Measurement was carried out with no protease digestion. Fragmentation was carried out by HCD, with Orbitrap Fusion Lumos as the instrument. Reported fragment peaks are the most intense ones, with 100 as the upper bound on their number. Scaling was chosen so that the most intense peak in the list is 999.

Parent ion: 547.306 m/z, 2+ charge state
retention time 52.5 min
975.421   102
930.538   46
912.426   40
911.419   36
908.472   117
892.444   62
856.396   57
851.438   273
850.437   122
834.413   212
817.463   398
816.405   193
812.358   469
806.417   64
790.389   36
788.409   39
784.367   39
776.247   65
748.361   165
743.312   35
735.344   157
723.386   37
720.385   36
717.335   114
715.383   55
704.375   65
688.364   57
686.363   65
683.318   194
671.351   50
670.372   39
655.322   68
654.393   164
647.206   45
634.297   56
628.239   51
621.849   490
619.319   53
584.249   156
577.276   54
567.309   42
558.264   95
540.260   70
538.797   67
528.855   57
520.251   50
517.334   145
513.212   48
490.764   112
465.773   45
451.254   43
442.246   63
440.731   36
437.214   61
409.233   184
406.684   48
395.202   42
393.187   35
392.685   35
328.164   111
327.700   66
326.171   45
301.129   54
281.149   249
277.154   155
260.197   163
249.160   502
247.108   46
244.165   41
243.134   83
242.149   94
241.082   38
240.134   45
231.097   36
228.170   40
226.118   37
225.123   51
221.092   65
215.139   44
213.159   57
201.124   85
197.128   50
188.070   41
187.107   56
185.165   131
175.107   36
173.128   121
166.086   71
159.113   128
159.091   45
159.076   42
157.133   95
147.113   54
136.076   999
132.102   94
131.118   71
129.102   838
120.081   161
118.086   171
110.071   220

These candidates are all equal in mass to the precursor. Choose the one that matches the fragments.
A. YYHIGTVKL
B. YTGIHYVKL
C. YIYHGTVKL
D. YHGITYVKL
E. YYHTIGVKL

The answer is C. Series b and y, matched ions: 9 for A, 6 for B, 14 for C, 7 for D and 6 for E.

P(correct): 0.99
Peaks accounted for: [(136.076, "Imm-Y"), (249.160, "a2"), (817.463, "y7"), (110.071, "Imm-H"), (834.413, "b7"), (816.405, "b7-H2O"), (409.233, "y7++"), (654.393, "y6"), (260.197, "y2"), (735.344, "b6"), (277.154, "b2"), (517.334, "y5"), (717.335, "b6-H2O"), (132.102, "y1"), (538.797, "precursor-NH3++"), (327.700, "y6++"), (806.417, "a7"), (634.297, "b5"), (577.276, "b4"), (930.538, "y8"), (465.773, "y8++"), (395.202, "int. HGTV")]